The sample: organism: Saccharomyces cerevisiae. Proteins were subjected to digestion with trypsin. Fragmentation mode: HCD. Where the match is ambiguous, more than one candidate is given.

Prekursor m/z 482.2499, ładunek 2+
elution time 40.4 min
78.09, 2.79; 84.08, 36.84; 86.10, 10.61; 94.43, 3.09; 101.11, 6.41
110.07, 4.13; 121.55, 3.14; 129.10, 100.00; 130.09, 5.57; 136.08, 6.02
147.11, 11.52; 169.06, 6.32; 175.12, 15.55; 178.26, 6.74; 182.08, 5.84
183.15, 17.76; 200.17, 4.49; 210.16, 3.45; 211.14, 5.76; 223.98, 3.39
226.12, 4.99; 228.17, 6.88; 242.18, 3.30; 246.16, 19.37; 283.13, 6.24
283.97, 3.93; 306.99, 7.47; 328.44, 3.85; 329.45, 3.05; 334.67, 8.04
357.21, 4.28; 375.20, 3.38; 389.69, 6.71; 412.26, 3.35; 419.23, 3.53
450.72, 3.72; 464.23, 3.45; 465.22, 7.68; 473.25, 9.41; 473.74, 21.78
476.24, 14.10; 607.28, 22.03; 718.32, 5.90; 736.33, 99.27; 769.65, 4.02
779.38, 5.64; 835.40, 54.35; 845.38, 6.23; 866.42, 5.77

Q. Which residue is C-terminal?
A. Arginine, R.

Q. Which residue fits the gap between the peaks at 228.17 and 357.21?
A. Gap: 129.04 | Match: glutamate (E) | Residue mass: 129.04

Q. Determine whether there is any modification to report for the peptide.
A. Negative.

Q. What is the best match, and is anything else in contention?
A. KVEMTEAR
Assignment confidence: confident, 99%

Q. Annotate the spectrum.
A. 736.33: y6+, 835.40: y7+, 84.08: K-NH3 immonium, 607.28: y5+, 473.74: precursor-NH3++, 246.16: y2+, 175.12: y1+, 476.24: y4+, 473.25: precursor-H2O++, 228.17: b2+, 101.11: a1+, 718.32: y6-H2O+, 211.14: b2-NH3+, 200.17: a2+, 357.21: b3+, 210.16: b2-H2O+, 375.20: y3+

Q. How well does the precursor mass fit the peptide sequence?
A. Error in ppm: -0.3 (calculated m/z 482.2500).

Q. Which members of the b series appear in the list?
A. b2 and b3.

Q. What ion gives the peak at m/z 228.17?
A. m/z 228.17, ion b2+, the first 2 residues (KV), charge 1+.